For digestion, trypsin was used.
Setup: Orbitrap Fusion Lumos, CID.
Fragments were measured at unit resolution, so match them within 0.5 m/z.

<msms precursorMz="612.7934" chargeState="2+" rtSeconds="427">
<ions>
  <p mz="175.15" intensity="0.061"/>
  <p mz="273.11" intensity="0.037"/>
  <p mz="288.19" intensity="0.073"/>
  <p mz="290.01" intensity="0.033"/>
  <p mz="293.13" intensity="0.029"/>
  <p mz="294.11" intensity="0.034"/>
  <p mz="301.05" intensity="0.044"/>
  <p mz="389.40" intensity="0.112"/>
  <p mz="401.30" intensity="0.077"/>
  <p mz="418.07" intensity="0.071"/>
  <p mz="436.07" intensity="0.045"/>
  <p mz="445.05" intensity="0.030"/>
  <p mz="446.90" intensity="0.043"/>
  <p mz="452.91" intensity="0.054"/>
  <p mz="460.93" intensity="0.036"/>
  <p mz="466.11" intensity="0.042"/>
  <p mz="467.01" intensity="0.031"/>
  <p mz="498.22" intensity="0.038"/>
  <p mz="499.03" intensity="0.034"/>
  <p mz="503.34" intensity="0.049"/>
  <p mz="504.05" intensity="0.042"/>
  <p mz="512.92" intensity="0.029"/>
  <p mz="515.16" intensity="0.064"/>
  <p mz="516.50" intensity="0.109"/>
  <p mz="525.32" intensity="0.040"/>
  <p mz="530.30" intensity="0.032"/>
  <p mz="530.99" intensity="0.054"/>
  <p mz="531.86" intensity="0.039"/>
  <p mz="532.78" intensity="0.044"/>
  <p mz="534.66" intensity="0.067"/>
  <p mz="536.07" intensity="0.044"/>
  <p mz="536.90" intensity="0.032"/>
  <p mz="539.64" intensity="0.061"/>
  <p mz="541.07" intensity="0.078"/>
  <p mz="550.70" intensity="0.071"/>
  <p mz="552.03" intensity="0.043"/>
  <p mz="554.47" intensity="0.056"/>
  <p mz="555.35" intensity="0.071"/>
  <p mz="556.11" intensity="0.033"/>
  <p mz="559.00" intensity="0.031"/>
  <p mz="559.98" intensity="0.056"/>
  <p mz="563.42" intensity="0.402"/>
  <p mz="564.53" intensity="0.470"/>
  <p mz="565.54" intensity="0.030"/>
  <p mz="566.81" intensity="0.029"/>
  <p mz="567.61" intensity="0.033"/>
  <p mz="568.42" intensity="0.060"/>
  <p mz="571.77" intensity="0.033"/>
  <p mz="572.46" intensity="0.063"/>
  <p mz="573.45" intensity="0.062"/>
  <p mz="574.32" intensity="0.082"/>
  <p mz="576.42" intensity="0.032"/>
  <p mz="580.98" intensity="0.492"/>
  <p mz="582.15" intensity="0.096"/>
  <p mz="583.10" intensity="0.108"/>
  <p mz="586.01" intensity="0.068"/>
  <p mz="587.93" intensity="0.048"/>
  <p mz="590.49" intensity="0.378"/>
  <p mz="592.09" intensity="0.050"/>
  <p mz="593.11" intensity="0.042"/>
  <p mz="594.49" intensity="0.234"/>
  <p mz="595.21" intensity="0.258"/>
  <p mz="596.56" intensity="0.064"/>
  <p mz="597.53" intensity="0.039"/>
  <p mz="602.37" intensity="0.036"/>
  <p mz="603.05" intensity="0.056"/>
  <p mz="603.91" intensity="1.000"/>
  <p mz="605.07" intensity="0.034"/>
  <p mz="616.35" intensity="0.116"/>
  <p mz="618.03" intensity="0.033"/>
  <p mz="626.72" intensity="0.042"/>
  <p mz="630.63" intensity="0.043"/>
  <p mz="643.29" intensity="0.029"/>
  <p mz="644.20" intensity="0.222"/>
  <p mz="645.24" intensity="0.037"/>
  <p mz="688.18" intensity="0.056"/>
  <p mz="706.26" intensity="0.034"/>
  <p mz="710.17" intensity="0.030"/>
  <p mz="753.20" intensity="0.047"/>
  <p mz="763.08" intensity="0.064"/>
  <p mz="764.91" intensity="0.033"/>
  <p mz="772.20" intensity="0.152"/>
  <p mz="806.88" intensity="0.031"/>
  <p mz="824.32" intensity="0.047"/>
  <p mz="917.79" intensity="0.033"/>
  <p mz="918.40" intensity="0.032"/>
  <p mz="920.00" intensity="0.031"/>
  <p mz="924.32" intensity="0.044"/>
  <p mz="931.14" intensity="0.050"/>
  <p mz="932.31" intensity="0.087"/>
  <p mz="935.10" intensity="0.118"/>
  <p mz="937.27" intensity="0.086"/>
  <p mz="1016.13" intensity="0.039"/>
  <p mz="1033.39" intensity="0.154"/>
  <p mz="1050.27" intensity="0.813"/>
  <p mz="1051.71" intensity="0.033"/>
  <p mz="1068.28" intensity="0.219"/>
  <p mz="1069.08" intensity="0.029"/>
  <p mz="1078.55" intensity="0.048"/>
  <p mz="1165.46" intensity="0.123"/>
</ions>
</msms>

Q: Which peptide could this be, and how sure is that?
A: RMINEQYDR
Match confidence: 0.99

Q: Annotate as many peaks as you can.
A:
- 603.91: p-H2O++
- 1050.27: b(8)
- 580.98: y(4)
- 644.20: b(5)
- 1068.28: y(8)
- 1033.39: b(8)-NH3
- 772.20: b(6)
- 582.15: y(4) isotope
- 937.27: y(7)
- 515.16: b(4)
- 436.07: y(3)-NH3
- 645.24: b(5) isotope
- 290.01: y(2)
- 710.17: y(5)
- 1069.08: y(8) isotope

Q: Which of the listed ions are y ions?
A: y2, y4, y5, y7 and y8.

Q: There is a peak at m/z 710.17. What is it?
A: The m/z 710.17 peak is y(5), meaning the last 5 residues (EQYDR), charge 1+.

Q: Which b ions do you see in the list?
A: b4, b5, b6 and b8.